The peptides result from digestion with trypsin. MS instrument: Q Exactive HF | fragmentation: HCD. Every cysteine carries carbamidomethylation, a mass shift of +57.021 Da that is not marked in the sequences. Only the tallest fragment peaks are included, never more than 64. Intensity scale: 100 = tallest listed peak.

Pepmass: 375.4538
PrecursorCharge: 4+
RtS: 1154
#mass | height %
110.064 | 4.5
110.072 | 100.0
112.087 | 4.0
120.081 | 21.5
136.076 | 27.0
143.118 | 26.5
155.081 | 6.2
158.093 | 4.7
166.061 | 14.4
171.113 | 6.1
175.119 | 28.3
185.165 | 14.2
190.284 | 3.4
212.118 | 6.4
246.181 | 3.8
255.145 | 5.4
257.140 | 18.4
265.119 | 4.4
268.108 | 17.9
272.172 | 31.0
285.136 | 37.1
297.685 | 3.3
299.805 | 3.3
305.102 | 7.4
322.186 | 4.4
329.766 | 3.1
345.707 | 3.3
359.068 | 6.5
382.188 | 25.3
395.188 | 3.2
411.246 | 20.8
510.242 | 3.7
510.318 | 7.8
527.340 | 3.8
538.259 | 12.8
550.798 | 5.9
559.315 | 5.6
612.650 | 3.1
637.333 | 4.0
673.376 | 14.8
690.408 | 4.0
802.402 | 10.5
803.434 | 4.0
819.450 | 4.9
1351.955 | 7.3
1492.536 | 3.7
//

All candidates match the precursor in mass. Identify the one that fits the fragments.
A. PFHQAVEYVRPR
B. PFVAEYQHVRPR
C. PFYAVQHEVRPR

The answer is PFHQAVEYVRPR, option A.

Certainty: very high, 99%
Fragment ions:
- y1, 175.119
- y2, 272.172
- y4, 527.340
- y5, 690.408
- y5++, 345.707
- y6, 819.450
- y9++, 559.315
- b3, 382.188
- b4, 510.242
- y1-NH3, 158.093
- y2-NH3, 255.145
- y3-NH3, 411.246
- y4-NH3, 510.318
- y5-NH3, 673.376
- y9-NH3++, 550.798
- internal AV-CO, 143.118
- internal AV, 171.113
- internal FH-CO, 257.140
- internal FH, 285.136
- imm(H), 110.072
- imm(R-NH3), 112.087
- imm(F), 120.081
- imm(Y), 136.076